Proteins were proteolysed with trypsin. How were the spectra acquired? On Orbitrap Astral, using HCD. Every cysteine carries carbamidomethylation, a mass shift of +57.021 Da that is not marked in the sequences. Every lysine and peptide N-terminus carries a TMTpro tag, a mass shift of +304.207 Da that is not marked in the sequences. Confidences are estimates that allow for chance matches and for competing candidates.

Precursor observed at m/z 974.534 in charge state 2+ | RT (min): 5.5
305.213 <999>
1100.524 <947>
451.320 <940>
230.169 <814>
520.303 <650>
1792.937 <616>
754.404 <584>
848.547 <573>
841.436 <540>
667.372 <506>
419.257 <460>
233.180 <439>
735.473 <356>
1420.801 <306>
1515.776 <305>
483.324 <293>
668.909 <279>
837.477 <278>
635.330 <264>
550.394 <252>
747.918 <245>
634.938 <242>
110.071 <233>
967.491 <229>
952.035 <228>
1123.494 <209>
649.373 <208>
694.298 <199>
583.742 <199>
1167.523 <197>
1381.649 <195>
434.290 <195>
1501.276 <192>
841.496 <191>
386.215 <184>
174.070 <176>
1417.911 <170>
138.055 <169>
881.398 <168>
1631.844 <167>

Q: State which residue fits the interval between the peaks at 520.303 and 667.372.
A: The step is 147.069; phenylalanine (F) has residue mass 147.068 and matches it.

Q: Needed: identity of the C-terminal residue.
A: Lysine, i.e. K.

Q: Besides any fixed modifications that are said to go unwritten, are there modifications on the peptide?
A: No.

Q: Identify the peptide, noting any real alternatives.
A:
  NTFSSGSDLNAVK, 99%

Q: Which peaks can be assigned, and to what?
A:
intact tag 305.213
b1 419.257
y1-NH3 434.290
y1 451.320
b2 520.303
y2 550.394
b3-H2O 649.373
b3 667.372
y4 735.473
b4 754.404
b5 841.436
y5 848.547
b7-H2O 967.491
b8 1100.524
b11-NH3 1381.649

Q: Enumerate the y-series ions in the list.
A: y1, y2, y4 and y5.

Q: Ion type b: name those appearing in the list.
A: b1, b2, b3, b4, b5 and b8.